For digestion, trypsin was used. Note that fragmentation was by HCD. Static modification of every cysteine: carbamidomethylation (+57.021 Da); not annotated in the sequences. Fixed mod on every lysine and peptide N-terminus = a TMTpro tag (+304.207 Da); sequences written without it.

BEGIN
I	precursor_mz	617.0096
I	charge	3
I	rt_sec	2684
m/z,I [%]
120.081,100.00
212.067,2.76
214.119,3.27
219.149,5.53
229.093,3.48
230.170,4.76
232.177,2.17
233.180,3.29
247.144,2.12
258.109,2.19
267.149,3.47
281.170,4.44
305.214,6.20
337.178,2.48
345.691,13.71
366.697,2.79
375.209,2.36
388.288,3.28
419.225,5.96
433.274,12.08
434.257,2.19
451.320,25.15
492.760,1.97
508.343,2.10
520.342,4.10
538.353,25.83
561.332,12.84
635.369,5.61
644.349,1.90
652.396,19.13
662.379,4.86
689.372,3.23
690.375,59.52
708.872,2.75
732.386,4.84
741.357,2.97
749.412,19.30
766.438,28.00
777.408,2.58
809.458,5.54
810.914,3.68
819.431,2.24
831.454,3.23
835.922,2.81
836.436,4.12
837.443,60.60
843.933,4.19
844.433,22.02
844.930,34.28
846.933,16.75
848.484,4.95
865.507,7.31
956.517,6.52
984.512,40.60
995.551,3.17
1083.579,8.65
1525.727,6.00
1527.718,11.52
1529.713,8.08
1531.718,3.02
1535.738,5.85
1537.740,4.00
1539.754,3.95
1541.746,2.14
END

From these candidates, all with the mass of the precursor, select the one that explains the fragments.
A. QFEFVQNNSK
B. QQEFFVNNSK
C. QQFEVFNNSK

Option B. Matched b and y ions: 7 for A, 12 for B and 9 for C.

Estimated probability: 0.99
Ions assigned: imm F = 120.081 | int. VN = 214.119 | int. FV-CO = 219.149 | int. NN = 229.093 | int. FV = 247.144 | int. QE = 258.109 | intact tag = 305.214 | y4-NH3++ = 375.209 | b1 = 433.274 | y1 = 451.320 | y2-H2O = 520.342 | y2 = 538.353 | b2 = 561.332 | y3-NH3 = 635.369 | y3 = 652.396 | a3 = 662.379 | b3 = 690.375 | y9++ = 708.872 | y4-NH3 = 749.412 | y4 = 766.438 | b4-H2O = 819.431 | b4 = 837.443 | y5-NH3 = 848.484 | y5 = 865.507 | a5 = 956.517 | b5 = 984.512 | y6-NH3 = 995.551 | b6 = 1083.579